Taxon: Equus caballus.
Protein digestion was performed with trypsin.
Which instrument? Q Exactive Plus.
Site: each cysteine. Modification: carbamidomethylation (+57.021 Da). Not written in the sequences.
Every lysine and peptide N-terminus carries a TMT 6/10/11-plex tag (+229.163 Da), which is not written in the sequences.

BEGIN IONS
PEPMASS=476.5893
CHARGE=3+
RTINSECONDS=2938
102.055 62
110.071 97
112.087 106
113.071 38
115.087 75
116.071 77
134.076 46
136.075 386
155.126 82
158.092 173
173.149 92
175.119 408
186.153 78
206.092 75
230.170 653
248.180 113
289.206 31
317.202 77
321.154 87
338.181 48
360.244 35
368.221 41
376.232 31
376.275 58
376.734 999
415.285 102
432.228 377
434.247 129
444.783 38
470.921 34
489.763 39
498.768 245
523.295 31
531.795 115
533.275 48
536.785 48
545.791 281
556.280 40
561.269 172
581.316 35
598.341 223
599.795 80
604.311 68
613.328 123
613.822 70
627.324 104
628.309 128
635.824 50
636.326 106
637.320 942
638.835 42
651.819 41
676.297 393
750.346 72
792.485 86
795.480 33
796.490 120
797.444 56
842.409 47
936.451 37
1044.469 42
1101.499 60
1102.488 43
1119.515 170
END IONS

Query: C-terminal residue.
Arginine (R)

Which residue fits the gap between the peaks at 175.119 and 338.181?
The spacing of 163.062 matches tyrosine (Y), whose residue mass is 163.063.

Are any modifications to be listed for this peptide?
Modifications to report: none.

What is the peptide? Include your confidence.
SDEDGKYR, probability 99%

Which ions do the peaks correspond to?
y1 175.119, y2 338.181, y4++ 376.734, y5++ 434.247, y6++ 498.768, y7++ 556.280, b1 317.202, b2 432.228, b3 561.269, b4 676.297, b6++ 545.791, b7++ 627.324, y1-NH3 158.092, y2-NH3 321.154, y4-NH3++ 368.221, y6-H2O++ 489.763, b6-H2O++ 536.785, a1 289.206, a3 533.275, int GK 415.285, immonium E 102.055, immonium R-NH3 112.087, immonium Y 136.075, whole tag 230.170

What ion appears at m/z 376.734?
That's y4++ at m/z 376.734, in other words the last 4 residues (GKYR), charge 2+.

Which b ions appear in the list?
b1, b2, b3, b4, b6 and b7.

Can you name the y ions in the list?
y1, y2, y4, y5, y6 and y7.